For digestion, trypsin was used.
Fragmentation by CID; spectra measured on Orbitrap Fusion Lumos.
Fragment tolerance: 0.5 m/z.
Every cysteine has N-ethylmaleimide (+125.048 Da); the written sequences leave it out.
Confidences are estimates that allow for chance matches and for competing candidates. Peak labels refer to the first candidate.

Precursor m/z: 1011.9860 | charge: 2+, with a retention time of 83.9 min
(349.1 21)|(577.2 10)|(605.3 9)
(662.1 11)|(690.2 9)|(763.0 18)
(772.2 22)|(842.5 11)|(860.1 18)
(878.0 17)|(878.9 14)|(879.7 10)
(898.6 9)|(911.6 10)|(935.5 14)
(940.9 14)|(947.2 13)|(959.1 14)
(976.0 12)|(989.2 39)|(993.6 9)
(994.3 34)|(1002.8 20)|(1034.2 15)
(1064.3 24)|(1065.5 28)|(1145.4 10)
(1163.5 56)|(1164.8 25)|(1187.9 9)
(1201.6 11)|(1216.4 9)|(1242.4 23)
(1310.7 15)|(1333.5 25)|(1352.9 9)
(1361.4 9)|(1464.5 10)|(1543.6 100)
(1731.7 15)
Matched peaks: 662.1: y5 | 947.2: y8 +ADV | 1034.2: y9 +S | 1163.5: y10 +E | 1333.5: y12 +GI | 1543.6: y14 +PL | 772.2: y14++ | 1731.7: y16 +GM | 349.1: b3 +YQG | 577.2: b5 +MP | 690.2: b6 +L | 860.1: b8 +GI | 989.2: b9 +E | 1361.4: b13 | 1145.4: y10-H2O | 1002.8: p-H2O++
Candidate: YQGMPLGIESADVNTWNK, almost certain
Mods: none | Monoisotopic mass: 2021.9517 Da | Backbone bonds with an ion: 9 of 17 | Measured neutral mass: 2021.957 Da | Stretches of unproven order: Y1-Q2, G7-I8, A11-V13, N14-K18